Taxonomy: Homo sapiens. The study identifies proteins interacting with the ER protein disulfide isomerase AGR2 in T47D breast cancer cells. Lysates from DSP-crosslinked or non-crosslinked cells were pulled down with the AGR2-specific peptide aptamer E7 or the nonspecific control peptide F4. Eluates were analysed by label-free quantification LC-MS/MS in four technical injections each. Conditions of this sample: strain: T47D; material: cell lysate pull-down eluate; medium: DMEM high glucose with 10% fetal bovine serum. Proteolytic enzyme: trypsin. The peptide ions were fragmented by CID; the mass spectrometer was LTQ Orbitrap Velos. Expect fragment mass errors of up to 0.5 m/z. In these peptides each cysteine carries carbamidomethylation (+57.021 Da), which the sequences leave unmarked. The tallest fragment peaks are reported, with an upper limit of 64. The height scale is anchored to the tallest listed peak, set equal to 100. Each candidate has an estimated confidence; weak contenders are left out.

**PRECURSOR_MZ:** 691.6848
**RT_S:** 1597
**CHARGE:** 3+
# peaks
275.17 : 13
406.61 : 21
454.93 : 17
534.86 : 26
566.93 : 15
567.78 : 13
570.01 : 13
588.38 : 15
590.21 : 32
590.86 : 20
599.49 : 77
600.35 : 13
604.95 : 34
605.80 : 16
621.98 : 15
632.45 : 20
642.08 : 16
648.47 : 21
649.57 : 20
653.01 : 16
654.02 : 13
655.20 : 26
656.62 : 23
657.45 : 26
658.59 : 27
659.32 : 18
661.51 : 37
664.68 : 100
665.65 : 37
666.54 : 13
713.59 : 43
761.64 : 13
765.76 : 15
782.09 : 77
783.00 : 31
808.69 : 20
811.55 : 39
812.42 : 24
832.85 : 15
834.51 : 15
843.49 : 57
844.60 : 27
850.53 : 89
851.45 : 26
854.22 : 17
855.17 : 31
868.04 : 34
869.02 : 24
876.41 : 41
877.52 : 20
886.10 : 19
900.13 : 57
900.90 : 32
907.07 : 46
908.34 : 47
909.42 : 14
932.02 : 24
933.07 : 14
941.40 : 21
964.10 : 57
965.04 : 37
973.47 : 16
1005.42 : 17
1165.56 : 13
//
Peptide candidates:
  M[Oxidation]IIHHLDECPHSQALKK	very strong
PTMs: oxidation on M1
Elemental formula: C89H145N27O26S2
Theoretical neutral mass: 2072.0296 Da
Precursor mass error: +1.5 ppm
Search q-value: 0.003
Protein match: Anterior gradient protein 2 homolog (AGR2, O95994)
Protein positions: 73-89
Precursor neutral mass: 2072.033 Da
Order not shown by the fragments: M1-I2, L6-D7, H11-A14
Labelled peaks: 275.17 y(2)+; 454.93 y(8)++; 534.86 y(9)++; 599.49 y(10)++; 713.59 y(12)++; 782.09 y(13)++; 811.55 y(7)+; 812.42 y(7)+ isotope; 834.51 b(14)-H2O++; 843.49 b(14)++; 850.53 y(14)++; 876.41 b(7)+; 877.52 b(7)+ isotope; 900.13 b(15)++; 907.07 y(15)++; 908.34 y(8)+; 909.42 y(8)+ isotope; 1005.42 b(8)+; 1165.56 b(9)+